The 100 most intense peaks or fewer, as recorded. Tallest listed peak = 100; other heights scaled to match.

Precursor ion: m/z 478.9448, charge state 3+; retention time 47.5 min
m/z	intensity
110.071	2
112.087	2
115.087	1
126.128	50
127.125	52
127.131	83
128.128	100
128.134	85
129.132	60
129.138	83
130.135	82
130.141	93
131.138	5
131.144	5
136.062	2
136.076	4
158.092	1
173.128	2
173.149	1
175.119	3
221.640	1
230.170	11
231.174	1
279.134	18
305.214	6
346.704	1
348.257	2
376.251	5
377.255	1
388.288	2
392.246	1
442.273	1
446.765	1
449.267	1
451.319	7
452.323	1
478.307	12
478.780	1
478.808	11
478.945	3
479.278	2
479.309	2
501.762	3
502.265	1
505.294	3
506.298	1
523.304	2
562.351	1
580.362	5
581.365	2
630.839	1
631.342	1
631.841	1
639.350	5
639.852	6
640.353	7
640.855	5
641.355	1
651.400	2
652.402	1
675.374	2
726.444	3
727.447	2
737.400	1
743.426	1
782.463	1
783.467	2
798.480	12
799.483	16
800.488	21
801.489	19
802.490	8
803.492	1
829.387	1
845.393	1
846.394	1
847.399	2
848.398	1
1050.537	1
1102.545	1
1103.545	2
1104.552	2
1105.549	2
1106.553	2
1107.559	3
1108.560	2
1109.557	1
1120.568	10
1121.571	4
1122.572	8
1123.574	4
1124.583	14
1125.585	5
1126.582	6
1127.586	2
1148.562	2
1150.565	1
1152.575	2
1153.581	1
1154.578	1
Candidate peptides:
1. (+304.21)-SGSRYEK(+304.21) [90%]
Theoretical neutral mass: 1433.8124 Da
Intensity explained: 72%
Backbone bonds with an ion: 5 of 6
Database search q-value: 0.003
Organism: Homo sapiens
Observed mass: 1433.813 Da
Annotation: 112.09 immonium R-NH3; 126.13 tag reporter; 127.13 tag reporter; 127.13 tag reporter; 128.13 tag reporter; 128.13 tag reporter; 129.13 tag reporter; 129.14 tag reporter; 130.14 tag reporter; 130.14 tag reporter; 131.14 tag reporter; 131.14 tag reporter; 136.08 immonium Y; 305.21 cleaved tag; 346.70 b4++; 392.25 b1+; 449.27 b2+; 451.32 y1+; 452.32 y1+ 13C; 478.95 precursor+++; 479.28 precursor+++ 13C; 562.35 y2-H2O+; 580.36 y2+; 581.37 y2+ 13C; 675.37 b4-NH3+; 743.43 y3+

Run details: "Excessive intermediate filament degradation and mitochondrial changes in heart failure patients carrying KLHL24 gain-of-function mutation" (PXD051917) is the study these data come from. The sample comes from Homo sapiens. Protease: trypsin. Recorded with HCD fragmentation (instrument: Orbitrap Exploris 480).